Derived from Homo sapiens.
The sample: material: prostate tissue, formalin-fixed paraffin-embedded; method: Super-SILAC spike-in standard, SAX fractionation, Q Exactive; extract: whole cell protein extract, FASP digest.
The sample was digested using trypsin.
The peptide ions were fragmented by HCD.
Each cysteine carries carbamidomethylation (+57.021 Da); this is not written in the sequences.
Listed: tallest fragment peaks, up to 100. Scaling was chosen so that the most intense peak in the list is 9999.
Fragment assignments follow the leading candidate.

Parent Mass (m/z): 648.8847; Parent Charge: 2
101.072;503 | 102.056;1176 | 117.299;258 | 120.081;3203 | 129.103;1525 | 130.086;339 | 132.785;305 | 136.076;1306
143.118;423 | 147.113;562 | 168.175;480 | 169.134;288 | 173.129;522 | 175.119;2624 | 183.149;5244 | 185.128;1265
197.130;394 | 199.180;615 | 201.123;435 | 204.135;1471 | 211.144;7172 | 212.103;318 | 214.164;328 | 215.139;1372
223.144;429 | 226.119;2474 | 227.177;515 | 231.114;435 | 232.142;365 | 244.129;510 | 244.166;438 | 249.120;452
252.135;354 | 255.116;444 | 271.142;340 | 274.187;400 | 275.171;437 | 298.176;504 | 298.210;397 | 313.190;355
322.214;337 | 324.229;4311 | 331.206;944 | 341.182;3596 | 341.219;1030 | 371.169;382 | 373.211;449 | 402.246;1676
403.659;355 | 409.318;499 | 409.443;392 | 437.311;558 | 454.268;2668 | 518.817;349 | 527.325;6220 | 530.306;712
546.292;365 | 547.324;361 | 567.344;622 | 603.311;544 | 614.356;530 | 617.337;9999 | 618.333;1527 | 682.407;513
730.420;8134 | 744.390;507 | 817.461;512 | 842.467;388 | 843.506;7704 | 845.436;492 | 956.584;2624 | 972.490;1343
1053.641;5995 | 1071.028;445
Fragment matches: y1 (175.12) | y2 (274.19) | y3 (331.21) | y4 (402.25) | y5 (530.31) | y6 (617.34) | y7 (730.42) | y8 (843.51) | y9 (956.58) | y10 (1053.64) | y10++ (527.33) | b2 (244.13) | b3 (341.18) | b4 (454.27) | b5 (567.34) | y10-NH3++ (518.82) | b2-H2O (226.12) | a3 (313.19) | internal-LS-CO (173.13) | internal-LP-CO (183.15) | internal-LL-CO (199.18) | internal-LS (201.12) | internal-LP (211.14) | internal-LL (227.18) | internal-LPL (324.23) | internal-LPLL (437.31) | immonium Q (101.07)
Peptide: [Carbamyl]-SLPLLLSQAGVR
How sure: 0.99
Modifications: carbamylation on the N-terminus
Elemental formula: C57H101N17O17
Theoretical neutral mass: 1295.7561 Da
Cleavages seen: 10 of 11
Source protein: N-sulphoglucosamine sulphohydrolase (SGSH, P51688)
Protein positions: 106-117
Taxon: Homo sapiens
Neutral mass: 1295.755 Da
Residues the ladder does not order: S1-L2